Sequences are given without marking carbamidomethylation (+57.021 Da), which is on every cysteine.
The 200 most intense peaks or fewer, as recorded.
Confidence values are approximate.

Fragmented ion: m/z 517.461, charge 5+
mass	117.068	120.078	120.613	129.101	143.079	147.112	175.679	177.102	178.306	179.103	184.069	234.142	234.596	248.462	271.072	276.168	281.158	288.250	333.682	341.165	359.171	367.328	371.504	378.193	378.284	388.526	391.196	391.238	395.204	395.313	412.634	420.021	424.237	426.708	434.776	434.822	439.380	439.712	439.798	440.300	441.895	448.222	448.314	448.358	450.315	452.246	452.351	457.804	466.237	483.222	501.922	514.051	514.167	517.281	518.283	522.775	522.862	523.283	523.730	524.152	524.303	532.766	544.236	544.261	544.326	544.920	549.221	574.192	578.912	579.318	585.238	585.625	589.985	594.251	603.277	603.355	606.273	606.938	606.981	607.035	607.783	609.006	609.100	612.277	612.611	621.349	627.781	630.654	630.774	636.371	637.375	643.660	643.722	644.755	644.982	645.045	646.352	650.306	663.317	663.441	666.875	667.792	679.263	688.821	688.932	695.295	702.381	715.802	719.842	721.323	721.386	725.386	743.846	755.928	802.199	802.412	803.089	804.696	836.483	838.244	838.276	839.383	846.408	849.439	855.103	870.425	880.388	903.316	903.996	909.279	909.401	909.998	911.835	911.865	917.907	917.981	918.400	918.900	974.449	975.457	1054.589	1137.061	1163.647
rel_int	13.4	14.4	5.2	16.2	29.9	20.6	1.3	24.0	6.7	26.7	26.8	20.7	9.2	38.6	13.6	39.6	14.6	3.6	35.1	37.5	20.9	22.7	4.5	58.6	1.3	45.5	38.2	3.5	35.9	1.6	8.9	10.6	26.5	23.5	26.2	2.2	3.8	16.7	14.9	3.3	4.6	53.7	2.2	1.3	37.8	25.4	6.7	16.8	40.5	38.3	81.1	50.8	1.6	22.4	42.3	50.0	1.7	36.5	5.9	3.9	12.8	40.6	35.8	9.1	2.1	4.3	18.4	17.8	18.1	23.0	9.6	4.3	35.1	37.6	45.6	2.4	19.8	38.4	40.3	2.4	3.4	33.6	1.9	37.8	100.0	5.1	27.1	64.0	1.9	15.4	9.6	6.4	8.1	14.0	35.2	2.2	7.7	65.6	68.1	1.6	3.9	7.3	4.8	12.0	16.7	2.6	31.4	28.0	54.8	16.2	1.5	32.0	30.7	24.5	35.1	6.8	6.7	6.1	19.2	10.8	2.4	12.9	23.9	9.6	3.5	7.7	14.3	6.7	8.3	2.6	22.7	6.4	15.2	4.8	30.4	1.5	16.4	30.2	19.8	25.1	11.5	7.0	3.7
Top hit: GIHSAIDASQTPDVVFASILAAFSK, carrying a calcium ion in place of two protons (+37.947 Da) at an undetermined site (confidence 0.90)
Protein's organism: Homo sapiens; Measured neutral mass: 2582.269 Da
Ions assigned: immonium F at 120.078 | y(1)-H2O at 129.101 | y(1) at 147.112 | y(2) at 234.142 | b(6)-H2O++ at 281.158 | b(4) at 395.204 | b(9)++ at 426.708 | b(5)-H2O at 448.222 | y(4) at 452.246 | b(5) at 466.237 | prec-NH3^5 at 514.051 | y(5) at 523.283 | b(6) at 579.318 | y(6) at 636.371 | y(6) M+1 at 637.375 | b(14)++ at 715.802 | y(15)++ at 802.412 | y(8) at 836.483 | b(18)-NH3++ at 909.401 | b(18)++ at 917.907 | b(19)++ at 974.449 | y(10) at 1054.589

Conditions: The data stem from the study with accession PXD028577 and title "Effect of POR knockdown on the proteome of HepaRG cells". Sample origin: Homo sapiens. Conditions of this sample: strain: HepaRG; material: differentiated HepaRG cells. Digestion was done with trypsin. The instrument used was 6550 iFunnel Q-TOF LC/MS.